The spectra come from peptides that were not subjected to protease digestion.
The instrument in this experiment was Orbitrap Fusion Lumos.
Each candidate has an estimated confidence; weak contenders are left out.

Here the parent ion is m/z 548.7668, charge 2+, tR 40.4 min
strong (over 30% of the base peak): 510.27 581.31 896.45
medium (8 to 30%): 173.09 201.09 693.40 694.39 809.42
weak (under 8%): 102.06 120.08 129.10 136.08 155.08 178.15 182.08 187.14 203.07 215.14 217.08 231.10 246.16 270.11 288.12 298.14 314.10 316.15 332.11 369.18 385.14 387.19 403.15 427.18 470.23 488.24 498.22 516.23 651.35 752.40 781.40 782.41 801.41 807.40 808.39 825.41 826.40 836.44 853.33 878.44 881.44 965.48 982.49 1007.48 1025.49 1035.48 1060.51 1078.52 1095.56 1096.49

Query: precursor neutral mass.
In daltons, 1095.519, from (m/z − 1.00728) × 2.

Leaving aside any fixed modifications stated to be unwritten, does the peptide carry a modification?
No.

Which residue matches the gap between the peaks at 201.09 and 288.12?
It works out to 87.03, which fits serine (S) (residue mass 87.03).

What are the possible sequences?
AESDLAYTRA
How sure: very strong

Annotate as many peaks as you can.
102.06 (imm. E) | 136.08 (imm. Y) | 173.09 (a2) | 201.09 (b2) | 203.07 (int SD) | 217.08 (int ES) | 246.16 (y2) | 270.11 (b3-18) | 288.12 (b3) | 298.14 (int SDL-18) | 314.10 (int ESD-18) | 316.15 (int SDL) | 332.11 (int ESD) | 385.14 (b4-18) | 387.19 (int SDLA) | 403.15 (b4) | 488.24 (a5) | 498.22 (b5-18) | 510.27 (y4) | 516.23 (b5) | 581.31 (y5) | 694.39 (y6) | 809.42 (y7) | 878.44 (y8-18) | 896.45 (y8) | 1007.48 (b9) | 1025.49 (y9)